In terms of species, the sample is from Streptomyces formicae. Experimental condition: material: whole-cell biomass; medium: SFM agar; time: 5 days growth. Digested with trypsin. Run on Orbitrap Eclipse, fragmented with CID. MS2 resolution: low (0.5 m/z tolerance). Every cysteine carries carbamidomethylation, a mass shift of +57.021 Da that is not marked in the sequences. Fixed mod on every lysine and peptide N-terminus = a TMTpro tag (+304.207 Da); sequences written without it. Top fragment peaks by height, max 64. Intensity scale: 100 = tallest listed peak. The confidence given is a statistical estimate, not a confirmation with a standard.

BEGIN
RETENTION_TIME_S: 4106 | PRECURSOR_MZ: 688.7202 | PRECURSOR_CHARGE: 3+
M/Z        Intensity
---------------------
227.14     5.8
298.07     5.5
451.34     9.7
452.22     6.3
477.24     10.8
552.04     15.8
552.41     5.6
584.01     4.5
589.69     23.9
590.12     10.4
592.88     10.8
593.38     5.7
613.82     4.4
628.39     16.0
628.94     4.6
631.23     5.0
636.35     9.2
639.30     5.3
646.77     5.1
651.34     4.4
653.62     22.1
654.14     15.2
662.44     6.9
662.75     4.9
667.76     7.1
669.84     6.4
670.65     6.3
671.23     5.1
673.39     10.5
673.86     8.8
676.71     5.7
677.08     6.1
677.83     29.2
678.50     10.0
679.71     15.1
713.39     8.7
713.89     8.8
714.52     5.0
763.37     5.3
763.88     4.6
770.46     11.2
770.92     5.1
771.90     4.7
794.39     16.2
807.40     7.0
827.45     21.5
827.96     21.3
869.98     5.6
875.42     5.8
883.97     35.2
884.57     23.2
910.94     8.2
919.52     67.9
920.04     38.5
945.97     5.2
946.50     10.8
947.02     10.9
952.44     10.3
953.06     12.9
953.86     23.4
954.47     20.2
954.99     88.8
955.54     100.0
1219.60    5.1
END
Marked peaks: y2 +AH 227.14, y3 +A 298.07, y6 +NNL 639.30, y12 2+ 794.39, b2 +GD 477.24, b5 2+ +KFQ 592.88, b6 2+ +A 628.39, b7 2+ +V 677.83, b8 2+ +A 713.89, b9 2+ +N 770.46, b10 2+ +N 827.45, b11 2+ +L 883.97, b12 2+ +A 919.52, b13 2+ +A 955.54, b13-NH3 2+ or b13-H2O 2+ 946.50
Match: GDKFQAVANNLAAH
Probability: 0.99
PTMs: only the fixed ones; Molecular formula: C79[13C]14H148N22[15N]4O26; Protein: Elongation factor Ts (tsf, A0A291QGI1); Protein positions: 88-101; Species: Streptomyces formicae; Observed mass: 2063.139 Da; Cleavage: one end was not made by the enzyme; Residues the ladder does not order: G1-D2, K3-Q5